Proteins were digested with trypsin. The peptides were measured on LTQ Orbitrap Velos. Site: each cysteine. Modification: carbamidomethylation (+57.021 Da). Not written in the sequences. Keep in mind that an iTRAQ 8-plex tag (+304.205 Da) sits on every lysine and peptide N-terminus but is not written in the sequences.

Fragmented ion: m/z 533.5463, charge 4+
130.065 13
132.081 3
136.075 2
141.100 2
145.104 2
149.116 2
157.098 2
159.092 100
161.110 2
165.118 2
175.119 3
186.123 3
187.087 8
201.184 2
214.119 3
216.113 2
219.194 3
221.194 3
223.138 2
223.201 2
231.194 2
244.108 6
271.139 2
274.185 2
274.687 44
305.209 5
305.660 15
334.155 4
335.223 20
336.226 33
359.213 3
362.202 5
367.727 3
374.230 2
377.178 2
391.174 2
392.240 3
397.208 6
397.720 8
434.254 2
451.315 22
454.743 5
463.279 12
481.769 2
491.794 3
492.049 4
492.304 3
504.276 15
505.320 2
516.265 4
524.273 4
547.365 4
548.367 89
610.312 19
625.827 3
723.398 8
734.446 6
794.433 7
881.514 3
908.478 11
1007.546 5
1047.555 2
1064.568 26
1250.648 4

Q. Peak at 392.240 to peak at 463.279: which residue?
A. The step is 71.039; alanine (A) has residue mass 71.037 and matches it.

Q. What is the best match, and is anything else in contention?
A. SAM[Oxidation]LANVGWFWPK [99%]

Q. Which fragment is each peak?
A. 157.098: int(VG), 159.092: imm W, 186.123: int(NV-CO), 214.119: int(NV), 216.113: int(GW-CO), 244.108: int(GW), 271.139: int(NVG), 274.687: y(2)^2+, 305.209: whole tag, 334.155: int(WF), 359.213: y(3)-NH3^2+, 367.727: y(3)^2+, 391.174: int(GWF), 392.240: b(1), 451.315: y(1), 463.279: b(2), 548.367: y(2), 610.312: b(3), 723.398: b(4), 734.446: y(3), 794.433: b(5), 881.514: y(4), 908.478: b(6), 1007.546: b(7), 1064.568: b(8), 1250.648: b(9)

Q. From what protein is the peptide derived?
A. Uncharacterized protein (PTTT1_LOCUS23007, A0A8J9S702), residues 25 to 37.

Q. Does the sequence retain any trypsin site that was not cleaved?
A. Missed sites: 0.

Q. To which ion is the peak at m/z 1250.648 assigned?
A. m/z 1250.648 corresponds to b(9), i.e. the first 9 residues (SAMLANVGW), charge 1+.